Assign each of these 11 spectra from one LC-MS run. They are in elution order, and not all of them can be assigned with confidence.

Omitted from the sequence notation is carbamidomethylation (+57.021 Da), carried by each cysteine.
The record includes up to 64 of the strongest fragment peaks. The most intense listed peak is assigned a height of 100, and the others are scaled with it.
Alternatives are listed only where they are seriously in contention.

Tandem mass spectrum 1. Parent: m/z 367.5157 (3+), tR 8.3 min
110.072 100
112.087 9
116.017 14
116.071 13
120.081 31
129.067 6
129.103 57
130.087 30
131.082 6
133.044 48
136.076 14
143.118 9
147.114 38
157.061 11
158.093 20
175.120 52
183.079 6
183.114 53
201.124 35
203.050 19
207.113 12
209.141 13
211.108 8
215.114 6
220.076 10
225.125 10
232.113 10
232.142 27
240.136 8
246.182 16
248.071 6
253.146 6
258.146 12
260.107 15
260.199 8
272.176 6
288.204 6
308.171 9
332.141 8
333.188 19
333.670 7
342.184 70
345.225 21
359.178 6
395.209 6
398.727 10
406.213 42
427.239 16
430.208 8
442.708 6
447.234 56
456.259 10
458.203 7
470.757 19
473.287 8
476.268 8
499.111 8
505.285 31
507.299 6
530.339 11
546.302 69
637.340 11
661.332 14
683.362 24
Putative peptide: CSGLHVNSAR, 0.99
Chemical formula: C43H73N17O15S; Theoretical neutral mass: 1099.5193 Da; Precursor mass error: +5.4 ppm; Bonds covered: 8 of 9; Protein's organism: Homo sapiens; Stretches of unproven order: S8-A9
Peak assignments: 110.07 -> H immonium | 112.09 -> R-NH3 immonium | 133.04 -> a1 | 158.09 -> y1-NH3 | 175.12 -> y1 | 215.11 -> y4-H2O²⁺ | 220.08 -> a2 | 240.14 -> SGL-H2O internal | 248.07 -> b2 | 258.15 -> SGL internal | 308.17 -> GLH internal | 333.19 -> y3 | 333.67 -> y6-NH3²⁺ | 342.18 -> y6²⁺ | 398.73 -> y7²⁺ | 427.24 -> y8²⁺ | 430.21 -> y4-NH3 | 447.23 -> y4 | 470.76 -> y9²⁺ | 546.30 -> y5 | 683.36 -> y6

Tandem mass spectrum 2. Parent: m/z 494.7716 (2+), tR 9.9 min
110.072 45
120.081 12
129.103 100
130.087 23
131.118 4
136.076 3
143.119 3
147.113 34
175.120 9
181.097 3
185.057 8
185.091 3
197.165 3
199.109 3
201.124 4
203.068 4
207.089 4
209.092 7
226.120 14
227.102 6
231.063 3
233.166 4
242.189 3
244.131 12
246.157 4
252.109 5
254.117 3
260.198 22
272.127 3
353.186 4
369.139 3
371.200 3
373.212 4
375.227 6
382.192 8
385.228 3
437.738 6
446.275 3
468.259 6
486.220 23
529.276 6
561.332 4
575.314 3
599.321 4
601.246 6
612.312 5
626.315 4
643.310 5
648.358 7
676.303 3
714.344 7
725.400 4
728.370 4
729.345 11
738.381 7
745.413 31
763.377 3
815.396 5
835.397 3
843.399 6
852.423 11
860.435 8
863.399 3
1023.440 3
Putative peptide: KDPSSVDIK, 0.99
Chemical formula: C42H73N11O16; Theoretical neutral mass: 987.5237 Da; Precursor mass error: +5.0 ppm; Bonds covered: 7 of 8; Protein's organism: Homo sapiens; Stretches of unproven order: S5-V6
Peak assignments: 129.10 -> y1-H2O | 130.09 -> y1-NH3 | 147.11 -> y1 | 226.12 -> b2-H2O | 227.10 -> b2-NH3 | 242.19 -> y2-H2O | 244.13 -> b2 | 254.12 -> PSS-H2O internal | 260.20 -> y2 | 272.13 -> PSS internal | 373.21 -> y7²⁺ | 375.23 -> y3 | 486.22 -> PSSVD internal | 561.33 -> y5 | 648.36 -> y6 | 729.35 -> b7 | 745.41 -> y7 | 860.44 -> y8

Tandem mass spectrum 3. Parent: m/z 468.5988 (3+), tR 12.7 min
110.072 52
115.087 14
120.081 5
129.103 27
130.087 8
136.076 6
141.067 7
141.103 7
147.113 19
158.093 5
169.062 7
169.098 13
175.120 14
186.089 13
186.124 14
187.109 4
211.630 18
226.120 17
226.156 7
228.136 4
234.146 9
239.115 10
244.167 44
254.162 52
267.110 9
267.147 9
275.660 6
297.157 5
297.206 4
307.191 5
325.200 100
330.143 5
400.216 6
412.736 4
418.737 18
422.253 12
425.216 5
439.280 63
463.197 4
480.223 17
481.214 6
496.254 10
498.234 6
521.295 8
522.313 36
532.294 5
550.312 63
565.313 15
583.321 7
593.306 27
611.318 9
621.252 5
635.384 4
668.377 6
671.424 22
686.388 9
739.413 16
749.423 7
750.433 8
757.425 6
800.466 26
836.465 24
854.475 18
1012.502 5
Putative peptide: RPAPQPASGANIPK, 0.99
Chemical formula: C61H102N20O18; Theoretical neutral mass: 1402.7681 Da; Precursor mass error: +4.6 ppm; Bonds covered: 8 of 13; Protein's organism: Homo sapiens; Stretches of unproven order: R1-P2, S8-I12
Peak assignments: 129.10 -> y1-H2O | 130.09 -> y1-NH3 | 141.10 -> PA-CO internal | 147.11 -> y1 | 158.09 -> AN-CO internal | 169.10 -> PA internal | 186.09 -> AN internal | 211.63 -> b4²⁺ | 226.12 -> PQ internal | 226.16 -> y2-H2O | 228.14 -> NI internal | 244.17 -> y2 | 254.16 -> b2 | 267.15 -> b5-NH3²⁺ | 275.66 -> b5²⁺ | 297.16 -> APQ internal | 297.21 -> a3 | 307.19 -> b3-H2O | 325.20 -> b3 | 330.14 -> SGAN internal | 418.74 -> y9-H2O²⁺ | 422.25 -> b4 | 498.23 -> PASGAN internal | 522.31 -> a5 | 550.31 -> b5 | 668.38 -> y7-H2O | 686.39 -> y7 | 739.41 -> y8-H2O | 757.43 -> y8 | 836.47 -> y9-H2O | 854.48 -> y9

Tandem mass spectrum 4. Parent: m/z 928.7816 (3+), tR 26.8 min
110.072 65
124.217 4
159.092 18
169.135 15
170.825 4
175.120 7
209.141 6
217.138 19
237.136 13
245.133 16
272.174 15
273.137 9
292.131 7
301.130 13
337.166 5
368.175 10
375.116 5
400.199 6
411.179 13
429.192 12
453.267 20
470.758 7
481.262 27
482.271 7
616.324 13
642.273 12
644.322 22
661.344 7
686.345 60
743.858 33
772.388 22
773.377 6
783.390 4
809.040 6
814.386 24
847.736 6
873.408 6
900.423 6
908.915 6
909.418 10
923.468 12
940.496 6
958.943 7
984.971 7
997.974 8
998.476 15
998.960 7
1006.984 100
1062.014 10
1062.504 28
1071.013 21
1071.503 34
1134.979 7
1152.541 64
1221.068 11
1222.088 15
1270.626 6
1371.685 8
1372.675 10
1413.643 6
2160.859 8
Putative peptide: LMVHYQPVAGSDDWGSTPTEQGRPR, 0.99
Chemical formula: C120H182N36O39S; Theoretical neutral mass: 2783.3086 Da; Precursor mass error: +5.2 ppm; Bonds covered: 12 of 24; Protein's organism: Homo sapiens; Stretches of unproven order: L1-M2, P7-V8, G10-D12, W14-T17, P18-R23
Peak assignments: 110.07 -> H immonium | 159.09 -> W immonium | 175.12 -> y1 | 209.14 -> VH-CO internal | 217.14 -> a2 | 237.14 -> VH internal | 245.13 -> b2 | 272.17 -> y2 | 273.14 -> HY-CO internal | 292.13 -> YQ internal | 301.13 -> HY internal | 368.18 -> MVH internal | 375.12 -> GSDD internal | 400.20 -> VHY internal | 429.19 -> HYQ internal | 453.27 -> a4 | 470.76 -> y8²⁺ | 481.26 -> b4 | 644.32 -> b5 | 686.35 -> y12²⁺ | 743.86 -> y13²⁺ | 772.39 -> b6 | 814.39 -> y22³⁺ | 873.41 -> y16²⁺ | 908.92 -> y17²⁺ | 909.42 -> y17²⁺ M+1 | 923.47 -> y8-NH3 | 940.50 -> y8 | 997.97 -> y19-H2O²⁺ | 998.48 -> y19-NH3²⁺ | 1006.98 -> y19²⁺ | 1062.01 -> y20-H2O²⁺ | 1062.50 -> y20-NH3²⁺ | 1071.01 -> y20²⁺ | 1152.54 -> y21²⁺ | 1221.07 -> y22²⁺ | 1270.63 -> y23²⁺ | 1371.69 -> y12 | 1413.64 -> b13

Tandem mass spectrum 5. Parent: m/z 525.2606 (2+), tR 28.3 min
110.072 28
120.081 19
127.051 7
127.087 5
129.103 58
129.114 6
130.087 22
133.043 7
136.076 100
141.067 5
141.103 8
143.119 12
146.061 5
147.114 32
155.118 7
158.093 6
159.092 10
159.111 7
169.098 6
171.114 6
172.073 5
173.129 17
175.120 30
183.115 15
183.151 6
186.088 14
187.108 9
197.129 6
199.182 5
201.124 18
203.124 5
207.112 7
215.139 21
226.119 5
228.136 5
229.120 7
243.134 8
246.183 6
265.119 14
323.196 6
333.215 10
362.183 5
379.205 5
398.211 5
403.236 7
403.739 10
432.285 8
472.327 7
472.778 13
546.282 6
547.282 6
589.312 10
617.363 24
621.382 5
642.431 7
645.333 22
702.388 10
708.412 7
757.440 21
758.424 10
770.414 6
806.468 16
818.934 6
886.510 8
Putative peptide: unknown

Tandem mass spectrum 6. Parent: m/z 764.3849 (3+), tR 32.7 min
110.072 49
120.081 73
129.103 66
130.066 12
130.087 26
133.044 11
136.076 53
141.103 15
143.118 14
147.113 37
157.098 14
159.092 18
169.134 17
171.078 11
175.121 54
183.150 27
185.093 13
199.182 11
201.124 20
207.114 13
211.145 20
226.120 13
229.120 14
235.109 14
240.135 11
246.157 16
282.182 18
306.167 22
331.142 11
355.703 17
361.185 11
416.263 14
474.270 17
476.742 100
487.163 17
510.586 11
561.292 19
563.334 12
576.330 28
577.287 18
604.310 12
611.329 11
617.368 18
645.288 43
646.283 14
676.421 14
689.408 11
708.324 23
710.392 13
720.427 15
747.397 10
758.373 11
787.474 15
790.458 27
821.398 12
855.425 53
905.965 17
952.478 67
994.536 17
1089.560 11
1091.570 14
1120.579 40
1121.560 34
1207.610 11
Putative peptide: GSFPLAAAGPSQSPAPPLPEEDR, 0.90
Chemical formula: C101H155N27O34; Theoretical neutral mass: 2290.1230 Da; Precursor mass error: +4.3 ppm; Bonds covered: 7 of 22; Protein's organism: Homo sapiens; Stretches of unproven order: G1-Q12, P14-A15, P19-D22
Peak assignments: 120.08 -> F immonium | 175.12 -> y1 | 226.12 -> AGP internal | 282.18 -> PLA internal | 476.74 -> y8²⁺ | 604.31 -> y11²⁺ | 645.29 -> y5 | 758.37 -> y6 | 855.43 -> y7 | 952.48 -> y8 | 1120.58 -> y10 | 1207.61 -> y11

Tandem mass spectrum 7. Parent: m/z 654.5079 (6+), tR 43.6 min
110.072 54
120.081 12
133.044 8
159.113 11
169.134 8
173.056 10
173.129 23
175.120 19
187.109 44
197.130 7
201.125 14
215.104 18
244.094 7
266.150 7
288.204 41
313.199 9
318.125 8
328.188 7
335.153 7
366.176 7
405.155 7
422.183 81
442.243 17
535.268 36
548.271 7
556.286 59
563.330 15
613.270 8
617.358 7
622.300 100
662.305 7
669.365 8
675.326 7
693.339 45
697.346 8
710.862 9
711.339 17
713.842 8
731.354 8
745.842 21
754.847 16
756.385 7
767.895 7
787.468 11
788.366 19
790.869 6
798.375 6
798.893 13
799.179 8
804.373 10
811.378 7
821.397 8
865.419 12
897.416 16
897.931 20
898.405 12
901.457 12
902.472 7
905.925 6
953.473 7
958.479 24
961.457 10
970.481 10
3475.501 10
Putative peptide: RGVENISVDIHCGEPLQIDHLVFVVHGIGPACDLR, 0.90
Chemical formula: C171H273N51O51S2; Theoretical neutral mass: 3920.9778 Da; Precursor mass error: +6.6 ppm; Bonds covered: 13 of 34; Protein's organism: Homo sapiens; Stretches of unproven order: R1-V3, V8-D9, I10-V25, P30-D33
Peak assignments: 110.07 -> H immonium | 120.08 -> F immonium | 133.04 -> C(cam) immonium | 175.12 -> y1 | 288.20 -> y2 | 313.20 -> b3 | 328.19 -> VDI internal | 366.18 -> y6²⁺ | 442.24 -> b4 | 548.27 -> y10²⁺ | 556.29 -> b5 | 669.37 -> b6 | 731.35 -> y6 | 756.39 -> b7 | 788.37 -> y7 | 901.46 -> y8 | 953.47 -> b9-NH3 | 958.48 -> y9 | 970.48 -> b9

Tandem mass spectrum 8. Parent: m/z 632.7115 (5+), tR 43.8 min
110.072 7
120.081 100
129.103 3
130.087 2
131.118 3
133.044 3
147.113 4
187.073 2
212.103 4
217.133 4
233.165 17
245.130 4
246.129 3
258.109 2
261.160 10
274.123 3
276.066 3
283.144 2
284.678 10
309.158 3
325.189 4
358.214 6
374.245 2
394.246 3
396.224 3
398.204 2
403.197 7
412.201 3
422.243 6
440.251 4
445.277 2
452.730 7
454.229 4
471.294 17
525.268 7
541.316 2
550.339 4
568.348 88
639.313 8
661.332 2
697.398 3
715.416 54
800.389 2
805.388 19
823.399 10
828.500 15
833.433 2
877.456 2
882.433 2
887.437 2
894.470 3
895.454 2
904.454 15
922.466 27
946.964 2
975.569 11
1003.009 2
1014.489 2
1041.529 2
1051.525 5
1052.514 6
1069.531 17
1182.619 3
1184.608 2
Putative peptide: ICDAATIHCLLEQELAHAVNACSHALNK, 0.90
Chemical formula: C132H215N41O43S3; Theoretical neutral mass: 3158.5060 Da; Precursor mass error: +4.8 ppm; Bonds covered: 9 of 27; Protein's organism: Homo sapiens; Stretches of unproven order: I1-C2, D3-L10, L11-A16, A18-V19, N20-H24
Peak assignments: 110.07 -> H immonium | 129.10 -> y1-H2O | 130.09 -> y1-NH3 | 133.04 -> C(cam) immonium | 147.11 -> y1 | 246.13 -> a2 | 261.16 -> y2 | 274.12 -> b2 | 374.25 -> y3 | 445.28 -> y4 | 661.33 -> y12²⁺ | 882.43 -> y8-H2O | 1003.01 -> y18²⁺ | 1014.49 -> y9 | 1184.61 -> y11

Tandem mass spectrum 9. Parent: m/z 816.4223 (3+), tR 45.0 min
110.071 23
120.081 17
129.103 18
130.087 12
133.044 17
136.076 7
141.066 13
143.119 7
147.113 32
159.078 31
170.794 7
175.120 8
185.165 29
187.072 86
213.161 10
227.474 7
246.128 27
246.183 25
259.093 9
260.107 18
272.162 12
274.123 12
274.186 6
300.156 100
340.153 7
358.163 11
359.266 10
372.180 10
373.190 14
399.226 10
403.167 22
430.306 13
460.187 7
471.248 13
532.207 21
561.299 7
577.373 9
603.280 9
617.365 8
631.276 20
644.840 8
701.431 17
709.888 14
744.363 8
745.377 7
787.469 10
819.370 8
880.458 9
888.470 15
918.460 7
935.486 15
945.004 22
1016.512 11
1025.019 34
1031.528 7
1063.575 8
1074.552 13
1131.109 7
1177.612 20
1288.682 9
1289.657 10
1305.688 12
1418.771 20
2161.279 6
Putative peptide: GELVCLEEVLQNKDNEFALVK, 0.99
Chemical formula: C107H175N27O36S; Theoretical neutral mass: 2446.2414 Da; Precursor mass error: +1.5 ppm; Bonds covered: 15 of 20; Protein's organism: Homo sapiens; Stretches of unproven order: G1-E2, E7-V9, D14-E16
Peak assignments: 120.08 -> F immonium | 129.10 -> y1-H2O | 130.09 -> y1-NH3 | 133.04 -> C(cam) immonium | 147.11 -> y1 | 159.08 -> a2 | 185.17 -> LV-CO internal | 187.07 -> b2 | 213.16 -> LV internal | 246.13 -> CL-CO internal | 246.18 -> y2 | 259.09 -> EE internal | 260.11 -> VC internal | 272.16 -> a3 | 274.12 -> CL internal | 300.16 -> b3 | 340.15 -> EEV-H2O internal | 358.16 -> EEV internal | 359.27 -> y3 | 372.18 -> LEE internal | 373.19 -> LVC internal | 399.23 -> b4 | 403.17 -> CLE internal | 430.31 -> y4 | 471.25 -> LEEV internal | 532.21 -> CLEE internal | 577.37 -> y5 | 644.84 -> y11-NH3²⁺ | 709.89 -> y12²⁺ | 888.47 -> y15²⁺ | 918.46 -> y8-NH3 | 935.49 -> y8 | 945.00 -> y16²⁺ | 1016.51 -> y17-NH3²⁺ | 1025.02 -> y17²⁺ | 1063.58 -> y9 | 1074.55 -> y18²⁺ | 1131.11 -> y19²⁺ | 1177.61 -> y10 | 1305.69 -> y11 | 1418.77 -> y12

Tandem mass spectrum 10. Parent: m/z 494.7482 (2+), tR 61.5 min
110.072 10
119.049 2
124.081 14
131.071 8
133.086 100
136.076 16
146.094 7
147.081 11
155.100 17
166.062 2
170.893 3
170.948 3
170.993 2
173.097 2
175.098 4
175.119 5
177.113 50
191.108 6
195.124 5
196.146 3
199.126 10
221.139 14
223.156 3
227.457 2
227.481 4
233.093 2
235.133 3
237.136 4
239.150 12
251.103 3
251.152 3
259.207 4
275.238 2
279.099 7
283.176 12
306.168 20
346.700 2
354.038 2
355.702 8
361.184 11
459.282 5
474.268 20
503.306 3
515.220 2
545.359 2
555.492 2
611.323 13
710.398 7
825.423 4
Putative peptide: YDVHLGER, 0.99
Chemical formula: C43H65N13O14; Theoretical neutral mass: 987.4774 Da; Precursor mass error: +4.5 ppm; Bonds covered: 6 of 7; Protein's organism: Homo sapiens; Stretches of unproven order: G6-E7
Peak assignments: 110.07 -> H immonium | 136.08 -> Y immonium | 175.12 -> y1 | 251.10 -> a2 | 279.10 -> b2 | 306.17 -> y5²⁺ | 346.70 -> y6-H2O²⁺ | 355.70 -> y6²⁺ | 361.18 -> y3 | 474.27 -> y4 | 515.22 -> b4 | 611.32 -> y5 | 710.40 -> y6 | 825.42 -> y7

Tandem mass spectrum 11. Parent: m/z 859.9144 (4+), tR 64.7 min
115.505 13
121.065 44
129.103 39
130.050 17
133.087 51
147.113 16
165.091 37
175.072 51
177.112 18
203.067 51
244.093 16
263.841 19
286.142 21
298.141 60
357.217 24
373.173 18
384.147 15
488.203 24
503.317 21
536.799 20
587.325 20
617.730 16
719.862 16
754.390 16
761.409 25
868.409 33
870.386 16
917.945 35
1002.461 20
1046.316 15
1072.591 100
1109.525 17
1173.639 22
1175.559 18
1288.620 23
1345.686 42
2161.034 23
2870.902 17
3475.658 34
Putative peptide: DSLGDIDSEKDSLNIVM[Oxidation]DQGDTPTLEEDLKK, 0.90
Chemical formula: C142H234N36O60S; Theoretical neutral mass: 3435.6087 Da; Precursor mass error: +5.8 ppm; Bonds covered: 11 of 30; Protein's organism: Homo sapiens; Stretches of unproven order: D1-S2, L3-G4, I6-I15, M17-Q19, G20-D21, P23-L25, D28-K30
Peak assignments: 129.10 -> y1-H2O | 147.11 -> y1 | 175.07 -> a2 | 203.07 -> b2 | 244.09 -> DQ internal | 286.14 -> LGD internal | 298.14 -> b3-H2O | 357.22 -> DLK internal | 373.17 -> b4 | 488.20 -> b5 | 503.32 -> y4 | 536.80 -> y9²⁺ | 587.33 -> y10²⁺ | 761.41 -> y6 | 868.41 -> y15²⁺ | 917.95 -> y16²⁺ | 1072.59 -> y9 | 1173.64 -> y10 | 1345.69 -> y12

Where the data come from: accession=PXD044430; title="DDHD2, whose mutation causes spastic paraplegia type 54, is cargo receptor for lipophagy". The sample comes from Homo sapiens. The sample: strain: 293T; material: cell lysate; genotype: FLAG-DDHD2 overexpression; treatment: oleic acid; extract: anti-FLAG immunoprecipitation. Proteins were cut into peptides with trypsin. The measurements used Orbitrap Fusion Lumos as the mass spectrometer and HCD for fragmentation.